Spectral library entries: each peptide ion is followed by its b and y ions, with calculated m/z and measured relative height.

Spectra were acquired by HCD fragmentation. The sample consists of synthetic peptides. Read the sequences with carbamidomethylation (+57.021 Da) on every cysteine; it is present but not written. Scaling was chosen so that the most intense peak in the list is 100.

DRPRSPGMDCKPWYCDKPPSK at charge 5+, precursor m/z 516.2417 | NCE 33
147.113 <11> = y1
214.629 <15> = y4(2+)
234.145 <8> = y2
237.130 <1> = b6(3+)
263.148 <2> = b4(2+)
272.135 <4> = b2
278.676 <1> = y5(2+)
306.664 <2> = b5(2+)
331.198 <20> = y3
383.701 <3> = b7(2+)
416.205 <7> = y7(2+)
426.538 <11> = y10(3+)
428.250 <52> = y4
434.201 <2> = b11(3+)
449.222 <18> = b8(2+)
466.552 <3> = b12(3+)
497.737 <6> = y8(2+)
506.735 <100> = b9(2+)
522.579 <7> = y12(3+)
528.578 <5> = b13(3+)
556.345 <7> = y5
582.933 <6> = b14(3+)
586.750 <23> = b10(2+)
590.776 <6> = y9(2+)
636.276 <6> = b15(3+)
639.303 <27> = y10(2+)
650.798 <20> = b11(2+)
671.372 <5> = y6
674.619 <14> = b16(3+)
703.350 <1> = y11(2+)
717.317 <6> = b17(3+)
831.403 <6> = y7
994.466 <9> = y8
1011.424 <2> = b16(2+)
1180.546 <2> = y9

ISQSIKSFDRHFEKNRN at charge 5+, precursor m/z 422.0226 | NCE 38
133.061 <51> = y1
201.123 <13> = b2
266.154 <5> = y4(2+)
289.162 <15> = y2
403.205 <28> = y3
404.209 <12> = y6(2+)
472.738 <12> = y7(2+)
483.904 <6> = y11(3+)
526.603 <7> = y12(3+)
531.300 <47> = y4
550.789 <34> = y8(2+)
608.302 <13> = y9(2+)
660.342 <34> = y5
681.837 <29> = y10(2+)
723.878 <13> = b12(2+)
725.353 <100> = y11(2+)
789.400 <47> = y12(2+)
807.411 <14> = y6
944.470 <16> = y7

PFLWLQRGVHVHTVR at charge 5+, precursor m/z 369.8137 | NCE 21
175.119 <4> = y1
188.121 <5> = y3(2+)
245.128 <16> = b2
256.651 <9> = y4(2+)
274.187 <6> = y2
306.185 <9> = y5(2+)
354.209 <4> = y9(3+)
358.213 <17> = b3
374.714 <9> = y6(2+)
375.235 <12> = y3
396.895 <100> = y10(3+)
434.590 <84> = y11(3+)
490.942 <13> = b12(3+)
496.616 <59> = y12(3+)
499.782 <3> = b8(2+)
512.294 <15> = y4
534.311 <17> = y13(3+)
544.292 <10> = b4
611.362 <3> = y5
617.846 <2> = b10(2+)
667.380 <2> = b11(2+)

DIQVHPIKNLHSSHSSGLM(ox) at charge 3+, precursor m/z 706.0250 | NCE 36
166.053 <100> = y1
229.118 <29> = b2
279.137 <16> = y2
336.159 <4> = y3
357.177 <75> = b3
423.191 <5> = y4
456.245 <17> = b4
479.706 <4> = y9(2+)
510.223 <3> = y5
523.293 <1> = b9(2+)
593.304 <23> = b5
647.282 <9> = y6
657.317 <6> = y12(2+)
690.357 <3> = b6
735.397 <5> = b13(2+)
762.385 <14> = y14(2+)
803.926 <4> = b14(2+)
821.346 <8> = y8
830.915 <5> = y15(2+)
880.449 <2> = y16(2+)
919.469 <8> = b17(2+)
1313.627 <2> = y12

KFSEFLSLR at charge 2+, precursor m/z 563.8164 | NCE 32
175.119 <11> = y1
276.171 <12> = b2
288.203 <2> = y2
363.203 <2> = b3
375.235 <8> = y3
488.319 <10> = y4
492.245 <1> = b4
499.769 <1> = y8(2+)
635.388 <23> = y5
639.314 <1> = b5
752.398 <1> = b6
764.430 <14> = y6
839.430 <1> = b7
851.462 <100> = y7
952.514 <1> = b8
998.531 <75> = y8

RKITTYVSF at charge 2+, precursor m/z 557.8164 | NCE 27
166.086 <35> = y1
253.118 <100> = y2
352.187 <5> = y3
382.227 <11> = b6(2+)
398.287 <5> = b3
431.761 <32> = b7(2+)
475.277 <32> = b8(2+)
499.335 <4> = b4
600.383 <6> = b5
763.446 <36> = b6
862.515 <99> = b7
949.547 <16> = b8

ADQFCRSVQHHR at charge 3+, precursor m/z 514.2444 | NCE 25
175.119 <15> = y1
187.071 <17> = b2
225.122 <6> = y3(2+)
289.151 <3> = y4(2+)
312.178 <12> = y2
315.130 <12> = b3
433.185 <3> = b7(2+)
449.237 <17> = y3
460.252 <9> = y7(2+)
462.198 <3> = b4
540.267 <45> = y8(2+)
546.748 <6> = b9(2+)
577.295 <31> = y4
613.802 <100> = y9(2+)
615.278 <4> = b10(2+)
677.831 <86> = y10(2+)
683.807 <13> = b11(2+)
735.344 <41> = y11(2+)
865.362 <7> = b7
964.431 <11> = b8
1092.489 <6> = b9

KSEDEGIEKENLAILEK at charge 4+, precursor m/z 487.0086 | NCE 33
147.113 <41> = y1
173.092 <2> = b3(2+)
195.123 <1> = y3(2+)
216.134 <5> = b2
251.665 <8> = y4(2+)
276.155 <48> = y2
287.184 <2> = y5(2+)
295.127 <2> = b5(2+)
323.638 <2> = b6(2+)
345.177 <8> = b3
353.213 <2> = y9(3+)
389.239 <77> = y3
460.204 <41> = b4
502.324 <100> = y4
529.316 <8> = y9(2+)
557.293 <2> = b15(3+)
573.270 <11> = b10(2+)
573.361 <50> = y5
577.300 <1> = y15(3+)
589.246 <14> = b5
593.838 <15> = y10(2+)
630.291 <74> = b11(2+)
646.268 <35> = b6
686.445 <4> = y6
686.833 <19> = b12(2+)
722.352 <5> = b13(2+)
759.352 <19> = b7
800.488 <4> = y7
888.395 <23> = b8
929.530 <9> = y8
1016.490 <3> = b9
1057.625 <2> = y9
1145.532 <2> = b10
1186.668 <1> = y10